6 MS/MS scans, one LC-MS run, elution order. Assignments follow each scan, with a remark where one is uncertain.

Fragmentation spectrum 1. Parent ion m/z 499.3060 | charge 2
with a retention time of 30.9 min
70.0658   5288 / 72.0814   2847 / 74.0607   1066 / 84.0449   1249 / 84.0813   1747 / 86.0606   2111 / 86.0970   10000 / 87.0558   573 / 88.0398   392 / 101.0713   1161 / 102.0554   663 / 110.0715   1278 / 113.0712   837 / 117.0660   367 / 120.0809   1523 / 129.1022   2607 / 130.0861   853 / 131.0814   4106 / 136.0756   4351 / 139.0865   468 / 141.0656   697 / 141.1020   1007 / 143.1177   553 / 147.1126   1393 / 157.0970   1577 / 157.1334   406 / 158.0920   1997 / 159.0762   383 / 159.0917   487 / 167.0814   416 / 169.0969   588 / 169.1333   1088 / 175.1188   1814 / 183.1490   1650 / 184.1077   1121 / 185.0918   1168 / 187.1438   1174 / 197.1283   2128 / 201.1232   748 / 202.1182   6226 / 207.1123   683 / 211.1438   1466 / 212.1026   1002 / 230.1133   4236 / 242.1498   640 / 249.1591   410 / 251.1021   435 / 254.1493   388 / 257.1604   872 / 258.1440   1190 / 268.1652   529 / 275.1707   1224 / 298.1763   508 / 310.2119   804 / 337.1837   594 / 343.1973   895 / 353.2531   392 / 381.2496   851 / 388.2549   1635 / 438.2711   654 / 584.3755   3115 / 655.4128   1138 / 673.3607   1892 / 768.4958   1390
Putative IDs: {"[Carbamidomethyl]-TALAPVIQK": "very likely, 85%"}
Theoretical neutral mass: 996.5968 Da; Cleavages seen: 7 of 8; Precursor neutral mass: 996.597 Da
Ions assigned: 70.0658 (imm(P)); 72.0814 (imm(V)); 74.0607 (imm(T)); 84.0449 (imm(Q-NH3)); 84.0813 (imm(K-NH3)); 86.0970 (imm(L/I)); 101.0713 (imm(Q)); 129.1022 (y1-H2O); 130.0861 (y1-NH3); 131.0814 (a1); 141.1020 (internal AP-CO); 147.1126 (y1); 159.0762 (b1); 169.0969 (internal AP); 169.1333 (internal PV-CO); 197.1283 (internal PV); 202.1182 (a2); 212.1026 (b2-H2O); 230.1133 (b2); 242.1498 (internal IQ); 257.1604 (y2-H2O); 258.1440 (y2-NH3); 268.1652 (internal APV); 275.1707 (y2); 310.2119 (internal PVI); 343.1973 (b3); 381.2496 (internal LAPV); 388.2549 (y3); 438.2711 (internal PVIQ); 584.3755 (y5); 655.4128 (y6); 768.4958 (y7)

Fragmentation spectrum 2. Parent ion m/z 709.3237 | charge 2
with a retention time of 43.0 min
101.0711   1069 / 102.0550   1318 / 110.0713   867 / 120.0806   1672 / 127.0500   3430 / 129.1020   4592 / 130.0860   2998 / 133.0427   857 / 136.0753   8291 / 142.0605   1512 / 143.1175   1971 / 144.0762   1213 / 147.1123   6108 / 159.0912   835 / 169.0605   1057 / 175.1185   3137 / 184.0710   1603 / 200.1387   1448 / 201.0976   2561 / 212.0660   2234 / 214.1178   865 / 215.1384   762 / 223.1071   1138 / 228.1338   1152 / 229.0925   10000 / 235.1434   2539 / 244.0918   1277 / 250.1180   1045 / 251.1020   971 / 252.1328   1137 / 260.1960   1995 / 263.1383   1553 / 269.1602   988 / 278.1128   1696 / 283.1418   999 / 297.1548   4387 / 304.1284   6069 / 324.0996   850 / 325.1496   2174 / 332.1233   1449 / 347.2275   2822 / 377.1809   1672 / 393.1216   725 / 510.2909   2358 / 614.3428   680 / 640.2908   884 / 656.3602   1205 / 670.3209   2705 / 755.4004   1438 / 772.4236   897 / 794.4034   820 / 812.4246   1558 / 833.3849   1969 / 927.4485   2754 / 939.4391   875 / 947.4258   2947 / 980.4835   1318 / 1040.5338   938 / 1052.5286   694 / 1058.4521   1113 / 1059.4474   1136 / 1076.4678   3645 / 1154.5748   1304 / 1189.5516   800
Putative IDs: {"[Carbamidomethyl]-NGLENYC[Carbamidomethyl]YSLK": "toss-up, 55%"}
Precursor neutral mass: 1416.633 Da
Ions assigned: 102.0550 (imm(E)); 129.1020 (y1-H2O); 130.0860 (y1-NH3); 133.0427 (imm(C(cam))); 136.0753 (imm(Y)); 144.0762 (a1); 147.1123 (y1); 201.0976 (a2); 212.0660 (b2-NH3); 223.1071 (internal YS-CO); 229.0925 (b2); 244.0918 (internal EN); 250.1180 (internal NY-CO); 251.1020 (internal YS); 260.1960 (y2); 278.1128 (internal NY); 324.0996 (internal YC[Carbamidomethyl]); 325.1496 (b3-NH3); 347.2275 (y3); 510.2909 (y4); 670.3209 (y5); 833.3849 (y6); 947.4258 (y7); 1058.4521 (y8-H2O); 1059.4474 (y8-NH3); 1076.4678 (y8); 1189.5516 (y9)

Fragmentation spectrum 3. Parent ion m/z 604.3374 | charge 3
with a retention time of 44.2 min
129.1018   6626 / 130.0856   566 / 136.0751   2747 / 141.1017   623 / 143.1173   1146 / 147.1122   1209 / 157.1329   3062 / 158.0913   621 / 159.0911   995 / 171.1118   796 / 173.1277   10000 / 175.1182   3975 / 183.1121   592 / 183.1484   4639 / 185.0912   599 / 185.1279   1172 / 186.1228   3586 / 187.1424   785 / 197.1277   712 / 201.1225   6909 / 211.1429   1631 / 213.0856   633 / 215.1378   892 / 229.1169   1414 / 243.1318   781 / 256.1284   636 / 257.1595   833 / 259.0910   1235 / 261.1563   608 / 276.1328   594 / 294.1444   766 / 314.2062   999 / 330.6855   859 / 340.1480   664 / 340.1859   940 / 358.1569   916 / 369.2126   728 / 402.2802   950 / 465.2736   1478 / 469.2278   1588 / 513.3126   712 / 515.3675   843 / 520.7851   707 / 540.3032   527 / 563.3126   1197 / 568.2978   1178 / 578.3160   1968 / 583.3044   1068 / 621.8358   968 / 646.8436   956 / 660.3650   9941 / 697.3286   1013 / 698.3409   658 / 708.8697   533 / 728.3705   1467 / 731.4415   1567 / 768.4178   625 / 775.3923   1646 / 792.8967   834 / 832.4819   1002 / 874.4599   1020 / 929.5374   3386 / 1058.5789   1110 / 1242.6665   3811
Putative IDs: {"AIPIEEVEPTSEIVKR as its M+1 isotope": "near certain, 99%"}
Theoretical neutral mass: 1808.9884 Da; Cleavages seen: 8 of 15; Precursor neutral mass: 1809.990 Da (M+1 peak)
Ions assigned: 157.1329 (a2); 158.0913 (y1-NH3); 175.1182 (y1); 185.1279 (b2); 402.2802 (y3); 465.2736 (y8++); 515.3675 (y4); 520.7851 (y9-H2O++); 731.4415 (y6); 832.4819 (y7); 929.5374 (y8); 1058.5789 (y9)

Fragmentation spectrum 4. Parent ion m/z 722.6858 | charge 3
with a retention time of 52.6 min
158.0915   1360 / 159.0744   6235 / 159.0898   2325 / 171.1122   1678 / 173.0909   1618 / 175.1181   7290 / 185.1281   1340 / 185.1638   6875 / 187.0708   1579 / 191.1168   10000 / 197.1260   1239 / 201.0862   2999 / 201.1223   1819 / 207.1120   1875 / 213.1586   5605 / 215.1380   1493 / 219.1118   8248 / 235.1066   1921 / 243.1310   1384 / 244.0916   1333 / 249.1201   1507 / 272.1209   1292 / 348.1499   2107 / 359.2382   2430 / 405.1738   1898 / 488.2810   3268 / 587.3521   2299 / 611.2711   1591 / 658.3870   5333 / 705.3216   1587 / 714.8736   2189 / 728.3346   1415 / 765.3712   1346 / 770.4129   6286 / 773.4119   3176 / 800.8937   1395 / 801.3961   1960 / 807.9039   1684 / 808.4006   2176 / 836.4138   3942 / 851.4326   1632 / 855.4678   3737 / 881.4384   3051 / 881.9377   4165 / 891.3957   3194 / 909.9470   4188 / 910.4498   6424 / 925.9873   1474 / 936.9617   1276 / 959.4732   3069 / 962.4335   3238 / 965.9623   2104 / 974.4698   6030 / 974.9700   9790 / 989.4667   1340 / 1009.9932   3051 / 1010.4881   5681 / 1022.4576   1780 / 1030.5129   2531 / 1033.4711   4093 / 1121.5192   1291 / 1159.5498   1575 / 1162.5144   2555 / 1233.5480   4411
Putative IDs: {"FAEFAD[Carbamidomethyl]RIEAGEDAVEIAR": "very likely, 85%"}
Theoretical neutral mass: 2165.0389 Da; Cleavages seen: 15 of 18; Precursor neutral mass: 2165.036 Da
Ions assigned: 158.0915 (y1-NH3); 175.1181 (y1); 191.1168 (a2); 219.1118 (b2); 348.1499 (b3); 359.2382 (y3); 488.2810 (y4); 587.3521 (y5); 658.3870 (y6); 714.8736 (y13++); 773.4119 (y7); 800.8937 (y14++); 801.3961 (y14++ isotope); 836.4138 (y15++); 909.9470 (y16++); 910.4498 (y16++ isotope); 959.4732 (y9); 965.9623 (y17-NH3++); 974.4698 (y17++); 974.9700 (y17++ isotope); 1009.9932 (y18++); 1010.4881 (y18++ isotope); 1030.5129 (y10); 1159.5498 (y11)

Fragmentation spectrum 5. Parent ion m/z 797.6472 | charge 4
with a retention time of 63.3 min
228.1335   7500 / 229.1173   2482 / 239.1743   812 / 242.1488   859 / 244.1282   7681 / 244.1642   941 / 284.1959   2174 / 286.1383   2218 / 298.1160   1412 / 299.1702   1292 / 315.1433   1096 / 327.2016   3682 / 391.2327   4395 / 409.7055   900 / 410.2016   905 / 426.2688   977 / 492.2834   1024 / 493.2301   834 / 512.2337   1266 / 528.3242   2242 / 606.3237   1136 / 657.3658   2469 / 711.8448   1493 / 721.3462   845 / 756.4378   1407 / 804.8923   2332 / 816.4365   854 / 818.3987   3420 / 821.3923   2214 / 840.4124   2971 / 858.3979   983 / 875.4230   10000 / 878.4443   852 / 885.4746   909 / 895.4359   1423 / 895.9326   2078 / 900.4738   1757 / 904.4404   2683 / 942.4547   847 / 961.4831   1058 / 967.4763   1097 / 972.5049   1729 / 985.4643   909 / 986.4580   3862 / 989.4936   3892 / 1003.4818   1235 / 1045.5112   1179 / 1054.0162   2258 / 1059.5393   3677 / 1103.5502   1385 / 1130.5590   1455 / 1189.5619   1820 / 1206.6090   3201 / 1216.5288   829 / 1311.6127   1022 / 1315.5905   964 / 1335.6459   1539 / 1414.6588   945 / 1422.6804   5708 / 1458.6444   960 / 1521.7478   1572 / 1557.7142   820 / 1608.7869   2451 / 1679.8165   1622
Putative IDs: {"VQVVM[Oxidation]NTEGRPLDADIELWQGPDNTPFK as its M+2 isotope": "near certain, 98%"}
Theoretical neutral mass: 3184.5499 Da; Cleavages seen: 14 of 27; Precursor neutral mass: 3186.560 Da (M+2 peak)
Ions assigned: 228.1335 (b2); 327.2016 (b3); 391.2327 (y3); 409.7055 (y7++); 426.2688 (b4); 492.2834 (y4); 512.2337 (internal PLDAD); 606.3237 (y5); 721.3462 (y6); 818.3987 (y7); 821.3923 (b15++); 858.3979 (y8-NH3); 875.4230 (y8); 942.4547 (b17++); 985.4643 (y9-H2O); 986.4580 (y9-NH3); 1003.4818 (y9); 1130.5590 (b10); 1189.5619 (y10); 1414.6588 (y12-NH3)

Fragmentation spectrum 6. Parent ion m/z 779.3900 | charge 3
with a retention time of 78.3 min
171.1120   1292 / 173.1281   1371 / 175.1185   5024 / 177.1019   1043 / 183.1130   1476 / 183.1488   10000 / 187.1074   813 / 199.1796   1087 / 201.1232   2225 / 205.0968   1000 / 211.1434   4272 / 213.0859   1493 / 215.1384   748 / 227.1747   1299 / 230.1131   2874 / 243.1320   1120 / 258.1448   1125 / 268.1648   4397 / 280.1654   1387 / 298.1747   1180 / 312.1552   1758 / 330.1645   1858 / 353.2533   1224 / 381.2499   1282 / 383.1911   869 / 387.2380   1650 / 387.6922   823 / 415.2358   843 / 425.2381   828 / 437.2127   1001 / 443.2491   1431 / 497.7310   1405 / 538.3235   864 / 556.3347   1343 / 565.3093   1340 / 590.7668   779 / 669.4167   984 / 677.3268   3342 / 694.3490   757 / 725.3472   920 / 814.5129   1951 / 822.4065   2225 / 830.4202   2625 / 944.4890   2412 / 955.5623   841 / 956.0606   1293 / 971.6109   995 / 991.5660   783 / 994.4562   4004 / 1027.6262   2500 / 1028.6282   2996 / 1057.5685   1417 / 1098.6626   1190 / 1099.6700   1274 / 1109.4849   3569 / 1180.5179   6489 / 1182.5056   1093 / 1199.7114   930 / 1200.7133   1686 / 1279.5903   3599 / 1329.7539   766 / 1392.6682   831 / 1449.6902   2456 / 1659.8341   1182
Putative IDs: {"PLGFFDPLGLVADGDQEKFDR": "near certain, 99%"}
Theoretical neutral mass: 2335.1485 Da; Cleavages seen: 15 of 20; Precursor neutral mass: 2335.148 Da; Specificity: one end was not made by the enzyme
Ions assigned: 171.1120 (internal LG); 175.1185 (y1); 177.1019 (internal GF-CO); 183.1488 (a2); 205.0968 (internal GF); 211.1434 (b2); 213.0859 (internal DP); 258.1448 (internal EK); 268.1648 (b3); 381.2499 (internal PLGL); 383.1911 (internal DPLG); 387.2380 (a4); 415.2358 (b4); 437.2127 (y3); 497.7310 (y8++); 565.3093 (y4); 590.7668 (y10++); 677.3268 (b6); 694.3490 (y5); 725.3472 (y13++); 822.4065 (y6); 830.4202 (y15++); 944.4890 (b9); 994.4562 (y8); 1057.5685 (b10); 1109.4849 (y9); 1180.5179 (y10); 1279.5903 (y11); 1392.6682 (y12); 1449.6902 (y13); 1659.8341 (y15)

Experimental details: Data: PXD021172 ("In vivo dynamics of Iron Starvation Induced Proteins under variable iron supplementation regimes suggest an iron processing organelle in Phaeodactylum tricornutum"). Origin (species): Phaeodactylum tricornutum. Sample details: material: cells. Proteolysis: trypsin. Tandem mass spectra were obtained on Q Exactive Plus.